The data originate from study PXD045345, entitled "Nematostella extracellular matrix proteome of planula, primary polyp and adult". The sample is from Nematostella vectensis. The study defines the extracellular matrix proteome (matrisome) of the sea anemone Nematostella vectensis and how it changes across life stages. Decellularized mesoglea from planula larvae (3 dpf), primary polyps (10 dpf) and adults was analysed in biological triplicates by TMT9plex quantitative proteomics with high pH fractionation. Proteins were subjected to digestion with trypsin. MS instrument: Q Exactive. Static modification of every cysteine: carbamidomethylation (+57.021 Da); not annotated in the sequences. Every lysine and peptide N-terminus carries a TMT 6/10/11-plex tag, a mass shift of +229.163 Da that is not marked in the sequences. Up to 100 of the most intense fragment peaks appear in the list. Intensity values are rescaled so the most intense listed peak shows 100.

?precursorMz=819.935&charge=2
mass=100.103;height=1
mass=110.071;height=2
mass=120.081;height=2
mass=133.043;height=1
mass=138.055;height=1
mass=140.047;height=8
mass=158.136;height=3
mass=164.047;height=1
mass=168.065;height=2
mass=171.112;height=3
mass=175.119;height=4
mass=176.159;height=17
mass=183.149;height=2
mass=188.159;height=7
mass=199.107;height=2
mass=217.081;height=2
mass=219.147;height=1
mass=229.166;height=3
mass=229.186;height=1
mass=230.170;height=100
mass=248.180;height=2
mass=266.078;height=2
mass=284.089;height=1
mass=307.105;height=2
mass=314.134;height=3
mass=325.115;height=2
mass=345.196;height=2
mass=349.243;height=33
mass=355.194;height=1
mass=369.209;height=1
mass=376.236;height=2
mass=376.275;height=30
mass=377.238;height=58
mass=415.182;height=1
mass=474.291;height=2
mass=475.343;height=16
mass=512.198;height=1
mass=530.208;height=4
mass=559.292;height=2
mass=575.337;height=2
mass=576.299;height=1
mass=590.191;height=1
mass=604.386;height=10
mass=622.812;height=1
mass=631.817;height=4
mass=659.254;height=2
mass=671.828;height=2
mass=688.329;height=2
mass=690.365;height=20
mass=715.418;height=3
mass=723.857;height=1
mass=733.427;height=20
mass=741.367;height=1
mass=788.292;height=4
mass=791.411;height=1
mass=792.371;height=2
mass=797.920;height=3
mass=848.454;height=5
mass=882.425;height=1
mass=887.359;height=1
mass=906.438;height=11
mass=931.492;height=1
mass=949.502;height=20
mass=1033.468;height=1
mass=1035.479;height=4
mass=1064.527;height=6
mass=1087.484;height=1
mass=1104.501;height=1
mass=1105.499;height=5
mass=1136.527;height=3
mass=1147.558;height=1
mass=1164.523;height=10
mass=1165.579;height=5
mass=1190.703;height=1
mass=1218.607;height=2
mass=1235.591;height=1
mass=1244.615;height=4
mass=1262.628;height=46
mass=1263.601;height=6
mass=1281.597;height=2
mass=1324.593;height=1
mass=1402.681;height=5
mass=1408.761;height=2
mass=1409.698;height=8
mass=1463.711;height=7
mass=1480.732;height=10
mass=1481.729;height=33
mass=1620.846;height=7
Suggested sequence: FPTDTDEEVK (99%)
Chemical formula: C67[13C]8H117N13[15N]2O25; Bonds covered: 9 of 9; Protein: C-1-tetrahydrofolate synthase, cytoplasmic (NEMVEDRAFT_v1g158170, A7RG51); Organism: Nematostella vectensis; Neutral mass: 1637.855 Da; Order not shown by the fragments: none
Matched peaks: 376.28 -> y1, 475.34 -> y2, 604.39 -> y3, 733.43 -> y4, 848.45 -> y5, 949.50 -> y6, 1064.53 -> y7, 1165.58 -> y8, 1262.63 -> y9, 631.82 -> y9++, 377.24 -> b1, 474.29 -> b2, 575.34 -> b3, 690.37 -> b4, 791.41 -> b5, 906.44 -> b6, 1035.48 -> b7, 1164.52 -> b8, 1263.60 -> b9, 715.42 -> y4-H2O, 931.49 -> y6-H2O, 1147.56 -> y8-H2O, 1244.62 -> y9-H2O, 622.81 -> y9-H2O++, 349.24 -> a1, 1136.53 -> a8, 1235.59 -> a9, 171.11 -> int(PT-CO), 199.11 -> int(PT), 217.08 -> int(TD), 314.13 -> int(PTD), 415.18 -> int(PTDT), 530.21 -> int(PTDTD), 659.25 -> int(PTDTDE), 120.08 -> Imm-F, 230.17 -> whole tag